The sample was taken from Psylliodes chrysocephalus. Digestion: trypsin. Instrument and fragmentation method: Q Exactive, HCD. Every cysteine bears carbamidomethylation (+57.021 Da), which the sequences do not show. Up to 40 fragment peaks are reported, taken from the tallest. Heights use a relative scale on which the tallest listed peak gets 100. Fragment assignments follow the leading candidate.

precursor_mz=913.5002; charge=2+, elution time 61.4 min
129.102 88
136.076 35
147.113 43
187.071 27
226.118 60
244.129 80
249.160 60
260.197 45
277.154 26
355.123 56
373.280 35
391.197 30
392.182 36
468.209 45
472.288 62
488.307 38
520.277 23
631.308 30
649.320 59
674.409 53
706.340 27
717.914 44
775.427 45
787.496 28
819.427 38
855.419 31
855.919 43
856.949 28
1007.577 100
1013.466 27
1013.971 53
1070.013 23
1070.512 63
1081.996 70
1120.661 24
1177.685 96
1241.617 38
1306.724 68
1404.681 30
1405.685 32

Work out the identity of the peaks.
129.102 y1-H2O, 136.076 Y immonium, 147.113 y1, 187.071 internal-EG, 244.129 internal-DK, 249.160 a2, 260.197 y2, 277.154 b2, 373.280 y3, 391.197 internal-GLGY, 392.182 b3, 488.307 y4, 520.277 b4, 631.308 b5-H2O, 649.320 b5, 674.409 y6, 706.340 b6, 717.914 y13 2+, 775.427 y14 2+, 787.496 y7, 819.427 b7, 1007.577 y9, 1120.661 y10, 1177.685 y11, 1306.724 y12

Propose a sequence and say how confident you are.
LYDKEGLGYISVDLLK
Chance of being right: 99%

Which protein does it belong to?
EF-hand domain-containing protein (PSYICH_LOCUS10773, A0A9P0D503), residues 111 to 126.

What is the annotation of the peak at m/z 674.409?
Identity of m/z 674.409: y6 - the last 6 residues (SVDLLK), charge 1+.

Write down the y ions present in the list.
y1, y2, y3, y4, y6, y7, y9, y10, y11, y12, y13 and y14.

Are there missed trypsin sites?
1, namely after K4.